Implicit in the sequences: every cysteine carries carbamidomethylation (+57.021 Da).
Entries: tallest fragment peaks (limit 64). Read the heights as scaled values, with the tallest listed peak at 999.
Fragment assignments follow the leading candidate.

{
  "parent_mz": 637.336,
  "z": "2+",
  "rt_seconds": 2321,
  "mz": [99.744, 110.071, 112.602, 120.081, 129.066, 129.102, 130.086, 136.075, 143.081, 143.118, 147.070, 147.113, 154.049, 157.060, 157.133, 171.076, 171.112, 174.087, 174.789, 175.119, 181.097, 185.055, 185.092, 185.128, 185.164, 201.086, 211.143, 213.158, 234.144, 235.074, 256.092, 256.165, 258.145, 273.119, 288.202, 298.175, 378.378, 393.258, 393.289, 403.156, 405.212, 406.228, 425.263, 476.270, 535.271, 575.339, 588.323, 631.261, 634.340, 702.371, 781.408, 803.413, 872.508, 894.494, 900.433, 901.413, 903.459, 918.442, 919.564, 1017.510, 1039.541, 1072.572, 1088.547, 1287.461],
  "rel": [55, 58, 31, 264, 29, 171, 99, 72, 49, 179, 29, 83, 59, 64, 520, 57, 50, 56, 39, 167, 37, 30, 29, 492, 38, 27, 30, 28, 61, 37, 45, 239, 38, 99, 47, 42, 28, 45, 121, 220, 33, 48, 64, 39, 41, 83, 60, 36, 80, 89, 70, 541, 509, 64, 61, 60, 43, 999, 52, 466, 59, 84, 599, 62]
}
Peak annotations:
- 147.113: y1+ +K
- 234.144: y2+ +S
- 476.270: y4+ +EL
- 575.339: y5+ +V
- 872.508: y8+ +PTV
- 273.119: b3+ +NSA
- 129.102: y1-H2O+
- 130.086: y1-NH3+
- 185.055: b2-NH3+
- 256.092: b3-NH3+
- 174.087: a2+
Rank 1: NSAEPTVVELSK (confidence 90%)
Modifications: none
Calculated monoisotopic mass: 1272.6561 Da
Matched intensity: 16%
Backbone bonds with an ion: 6 of 11
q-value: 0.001
Neutral mass: 1272.657 Da
Probably co-isolated: ALAVDTNYHLR (2+), giving y1+ 175.119, b2+ 185.128, b3+ 256.165, y2+ 288.202, y3+ 425.263, y4+ 588.323, y5+ 702.371, y6+ 803.413, y7+ 918.442, y8+ 1017.510, y9+ 1088.547

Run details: Origin (species): Schistosoma mansoni. The sample: material: esophageal fragment of adult worm; time: adult, 45 days after mouse infection. Peptides were produced with trypsin as the protease. Instrument for these spectra: Q Exactive HF.